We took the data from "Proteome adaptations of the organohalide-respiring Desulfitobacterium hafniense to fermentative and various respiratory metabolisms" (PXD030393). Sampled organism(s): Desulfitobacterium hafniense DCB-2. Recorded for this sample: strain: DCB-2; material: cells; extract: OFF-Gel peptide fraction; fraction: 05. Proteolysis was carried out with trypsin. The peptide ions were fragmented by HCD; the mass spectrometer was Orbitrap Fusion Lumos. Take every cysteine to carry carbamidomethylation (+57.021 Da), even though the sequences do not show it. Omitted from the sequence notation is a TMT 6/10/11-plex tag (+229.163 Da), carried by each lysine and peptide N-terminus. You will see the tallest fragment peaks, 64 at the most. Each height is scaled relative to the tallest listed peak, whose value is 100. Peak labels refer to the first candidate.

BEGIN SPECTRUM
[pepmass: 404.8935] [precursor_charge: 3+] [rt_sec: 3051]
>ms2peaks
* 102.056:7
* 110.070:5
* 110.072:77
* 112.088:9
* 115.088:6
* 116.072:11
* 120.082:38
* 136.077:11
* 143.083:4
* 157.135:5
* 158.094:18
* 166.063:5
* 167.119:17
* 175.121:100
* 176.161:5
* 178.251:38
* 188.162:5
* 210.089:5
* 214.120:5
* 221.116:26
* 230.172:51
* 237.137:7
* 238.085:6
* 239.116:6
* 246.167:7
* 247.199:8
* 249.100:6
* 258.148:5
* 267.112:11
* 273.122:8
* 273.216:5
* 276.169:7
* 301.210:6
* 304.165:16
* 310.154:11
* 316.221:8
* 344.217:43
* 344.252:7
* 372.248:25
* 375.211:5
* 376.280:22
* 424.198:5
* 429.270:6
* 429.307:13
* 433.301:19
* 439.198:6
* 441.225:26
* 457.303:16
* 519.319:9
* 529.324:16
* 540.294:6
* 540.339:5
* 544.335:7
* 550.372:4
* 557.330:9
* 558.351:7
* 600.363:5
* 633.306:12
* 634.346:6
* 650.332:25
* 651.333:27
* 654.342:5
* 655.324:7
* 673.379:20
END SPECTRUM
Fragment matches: 102.056 imm E, 110.072 imm H, 112.088 imm R-NH3, 158.094 y1-NH3, 175.121 y1, 221.116 y3 2+, 230.172 intact tag, 237.137 internal VH, 239.116 internal HE-CO, 249.100 internal HE-H2O, 267.112 internal HE, 304.165 y2, 316.221 a1, 344.217 b1, 424.198 y3-NH3, 429.307 a2, 441.225 y3, 457.303 b2, 540.294 y4, 540.339 b3-H2O, 558.351 b3, 655.324 y5, 673.379 b4
Likeliest peptide: NLTDVHER 99%
Elemental formula: C48[13C]4H86N15[15N]O17; Monoisotopic mass: 1211.6461 Da; Precursor error: +10.3 ppm; Bond coverage: 7 of 7; From protein: Propeptide PepSY amd peptidase M4 (Dhaf_4848, B8G0A7); Position in protein: 131-138; Organism: Desulfitobacterium hafniense; Observed mass: 1211.659 Da; Order taken from the database: none